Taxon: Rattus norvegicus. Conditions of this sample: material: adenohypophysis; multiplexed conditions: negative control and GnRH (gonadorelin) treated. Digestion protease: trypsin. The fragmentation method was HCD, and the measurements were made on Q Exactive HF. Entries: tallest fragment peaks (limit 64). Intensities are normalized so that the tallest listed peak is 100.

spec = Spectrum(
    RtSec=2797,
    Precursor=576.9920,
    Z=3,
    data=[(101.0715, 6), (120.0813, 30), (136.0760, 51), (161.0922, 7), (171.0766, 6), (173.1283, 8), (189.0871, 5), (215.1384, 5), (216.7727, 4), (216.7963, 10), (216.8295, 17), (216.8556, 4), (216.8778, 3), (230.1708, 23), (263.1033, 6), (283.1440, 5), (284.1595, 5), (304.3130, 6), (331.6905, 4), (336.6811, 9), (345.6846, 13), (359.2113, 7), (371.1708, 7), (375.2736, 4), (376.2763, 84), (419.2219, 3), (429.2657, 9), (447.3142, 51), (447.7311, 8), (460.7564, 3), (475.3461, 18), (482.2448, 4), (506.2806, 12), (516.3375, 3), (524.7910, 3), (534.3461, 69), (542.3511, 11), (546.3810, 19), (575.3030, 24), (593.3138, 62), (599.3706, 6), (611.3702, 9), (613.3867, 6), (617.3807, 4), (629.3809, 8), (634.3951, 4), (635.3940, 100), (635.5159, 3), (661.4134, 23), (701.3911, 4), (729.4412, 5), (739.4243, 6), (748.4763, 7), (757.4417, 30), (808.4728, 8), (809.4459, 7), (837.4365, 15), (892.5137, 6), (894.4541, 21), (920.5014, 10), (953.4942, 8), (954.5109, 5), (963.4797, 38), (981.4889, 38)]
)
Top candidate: [TMT6plex]-EFSPFGSITSAK[TMT6plex], almost certain, 99%
Modified residues: a TMT 6/10/11-plex tag on the N-terminus and a TMT 6/10/11-plex tag on K12; Molecular formula: C74[13C]8H127N15[15N]2O23; Theoretical neutral mass: 1727.9500 Da; Error: +2.4 ppm; Explained intensity: 63%; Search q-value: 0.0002; Protein match: Polyadenylate-binding protein (Pabpc4, G3V9N0); Neutral mass: 1727.954 Da
Labelled peaks: 120.0813 is immonium F | 161.0922 is internal TS-CO | 171.0766 is internal TS-H2O | 189.0871 is internal TS | 215.1384 is internal IT | 230.1708 is cleaved tag | 359.2113 is b1 | 376.2763 is y1 | 447.3142 is y2 | 506.2806 is b2 | 516.3375 is y3-H2O | 534.3461 is y3 | 575.3030 is b3-H2O | 593.3138 is b3 | 617.3807 is y4-H2O | 635.3940 is y4 | 748.4763 is y5 | 809.4459 is a5 | 837.4365 is b5 | 894.4541 is b6 | 953.4942 is a7 | 963.4797 is b7-H2O | 981.4889 is b7